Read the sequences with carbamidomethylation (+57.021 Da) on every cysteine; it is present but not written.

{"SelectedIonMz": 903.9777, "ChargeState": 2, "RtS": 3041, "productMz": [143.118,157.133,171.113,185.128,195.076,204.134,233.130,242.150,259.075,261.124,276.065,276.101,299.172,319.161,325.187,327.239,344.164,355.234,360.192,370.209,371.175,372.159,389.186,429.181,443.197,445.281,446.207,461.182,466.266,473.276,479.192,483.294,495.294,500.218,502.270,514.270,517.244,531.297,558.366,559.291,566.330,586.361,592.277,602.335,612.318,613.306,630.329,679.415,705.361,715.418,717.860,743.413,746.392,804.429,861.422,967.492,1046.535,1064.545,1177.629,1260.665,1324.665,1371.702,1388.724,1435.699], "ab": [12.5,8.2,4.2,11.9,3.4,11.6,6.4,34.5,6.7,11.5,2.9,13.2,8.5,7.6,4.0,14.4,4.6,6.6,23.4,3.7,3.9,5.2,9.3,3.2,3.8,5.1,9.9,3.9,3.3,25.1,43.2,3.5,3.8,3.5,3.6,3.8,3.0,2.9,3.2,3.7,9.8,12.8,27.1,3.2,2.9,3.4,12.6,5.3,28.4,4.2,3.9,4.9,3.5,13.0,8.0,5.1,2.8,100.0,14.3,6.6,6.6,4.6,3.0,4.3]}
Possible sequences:
* ALGIQM[+15.9949]IPYVLICDGK (confidence 99%)
Mass error: -0.6 ppm | Intensity explained: 87% | Cleavages seen: 13 of 15 | Observed mass: 1805.941 Da
Fragment annotation:
143.118 → int LG-CO
157.133 → a2
171.113 → int LG
185.128 → b2
204.134 → y2
233.130 → int PY-CO
242.150 → b3
261.124 → int PY
276.065 → int CD
276.101 → int QM[+15.9949]
299.172 → int GIQ
319.161 → y3
327.239 → a4
355.234 → b4
360.192 → int PYV
389.186 → int IQM[+15.9949]
446.207 → int GIQM[+15.9949]
461.182 → y4-H2O
466.266 → b5-NH3
473.276 → int IPYV
479.192 → y4
483.294 → b5
502.270 → int IQM[+15.9949]I
566.330 → b6-CH4SO
586.361 → int PYVLI
592.277 → y5
602.335 → a6
612.318 → b6-H2O
613.306 → b6-NH3
630.329 → b6
679.415 → b7-CH4SO
705.361 → y6
715.418 → a7
717.860 → y12-H2O++
743.413 → b7
746.392 → int PYVLIC
804.429 → y7
967.492 → y8
1046.535 → y9-H2O
1064.545 → y9
1177.629 → y10
1260.665 → y11-CH4SO
1324.665 → y11
1388.724 → y12-CH4SO
1435.699 → y12-NH3

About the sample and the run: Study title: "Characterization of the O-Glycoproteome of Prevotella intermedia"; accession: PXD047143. The sample analysed here came from Prevotella intermedia ATCC 25611 = DSM 20706. Prevotella intermedia was fractionated into membrane, soluble, detergent-extracted inner membrane and outer membrane vesicle samples to characterise its O-glycoproteome. Some membrane and vesicle samples were partially deglycosylated with trifluoromethanesulfonic acid. Proteins were separated by SDS-PAGE into 12 gel segments, digested and analysed by LC-MS/MS. Sample details: strain: ATCC 25611. Proteins were proteolysed with trypsin. MS/MS acquired on Orbitrap Fusion Lumos.